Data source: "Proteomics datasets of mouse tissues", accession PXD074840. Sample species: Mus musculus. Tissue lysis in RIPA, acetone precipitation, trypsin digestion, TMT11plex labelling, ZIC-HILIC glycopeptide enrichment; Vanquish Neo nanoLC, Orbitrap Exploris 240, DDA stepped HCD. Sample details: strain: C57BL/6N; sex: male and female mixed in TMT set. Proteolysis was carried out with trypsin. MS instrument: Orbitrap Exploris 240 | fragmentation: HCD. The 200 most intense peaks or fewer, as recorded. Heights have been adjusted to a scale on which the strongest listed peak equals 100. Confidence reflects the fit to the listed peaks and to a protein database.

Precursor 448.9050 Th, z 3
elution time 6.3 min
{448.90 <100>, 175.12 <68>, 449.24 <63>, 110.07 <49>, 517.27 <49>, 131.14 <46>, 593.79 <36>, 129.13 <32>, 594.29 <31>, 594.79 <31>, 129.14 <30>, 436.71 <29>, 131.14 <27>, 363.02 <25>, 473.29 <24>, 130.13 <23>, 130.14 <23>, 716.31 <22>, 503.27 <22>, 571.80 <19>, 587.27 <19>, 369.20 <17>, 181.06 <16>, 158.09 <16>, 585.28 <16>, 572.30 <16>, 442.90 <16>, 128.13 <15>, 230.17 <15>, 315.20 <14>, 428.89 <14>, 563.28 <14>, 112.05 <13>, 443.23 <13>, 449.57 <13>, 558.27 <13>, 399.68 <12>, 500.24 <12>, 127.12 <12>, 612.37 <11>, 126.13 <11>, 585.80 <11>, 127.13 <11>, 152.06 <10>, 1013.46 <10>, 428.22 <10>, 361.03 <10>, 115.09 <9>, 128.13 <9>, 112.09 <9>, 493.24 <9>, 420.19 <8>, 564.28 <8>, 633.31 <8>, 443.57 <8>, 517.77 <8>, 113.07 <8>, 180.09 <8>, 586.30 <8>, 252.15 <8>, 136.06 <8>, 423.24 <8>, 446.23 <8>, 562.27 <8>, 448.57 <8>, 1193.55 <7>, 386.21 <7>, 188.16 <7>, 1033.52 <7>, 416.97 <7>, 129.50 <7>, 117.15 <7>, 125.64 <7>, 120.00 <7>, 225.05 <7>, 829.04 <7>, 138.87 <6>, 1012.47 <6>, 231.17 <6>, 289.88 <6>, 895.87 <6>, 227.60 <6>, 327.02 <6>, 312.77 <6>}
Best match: [TMT6plex]-KDRESMGHR
Confidence in the match: moderate
Competing matches: K[TMT6plex]DRESMGHR - very weak
From protein: Heterogeneous nuclear ribonucleoprotein F (Hnrnpf, Q9Z2X1)
Peak assignments, assuming the first:
m/z 448.90: precursor+++
m/z 175.12: y(1)
m/z 449.24: precursor+++ isotope
m/z 110.07: imm(H)
m/z 517.27: b(7)++
m/z 131.14: reporter
m/z 129.13: reporter
m/z 129.14: reporter
m/z 436.71: y(7)++
m/z 131.14: reporter
m/z 473.29: b(2)
m/z 130.13: reporter
m/z 130.14: reporter
m/z 716.31: y(6)
m/z 587.27: y(5)
m/z 369.20: y(3)
m/z 158.09: y(1)-NH3
m/z 442.90: precursor-H2O+++
m/z 128.13: reporter
m/z 230.17: intact tag
m/z 315.20: b(3)++
m/z 443.23: precursor-NH3+++
m/z 449.57: precursor+++ 2nd isotope
m/z 500.24: y(4)
m/z 127.12: reporter
m/z 612.37: b(3)-NH3
m/z 126.13: reporter
m/z 585.80: b(8)++
m/z 127.13: reporter
m/z 128.13: reporter
m/z 112.09: imm(R-NH3)
m/z 443.57: precursor-NH3+++ isotope
m/z 517.77: b(7)++ isotope
m/z 423.24: b(5)++
m/z 1033.52: b(7)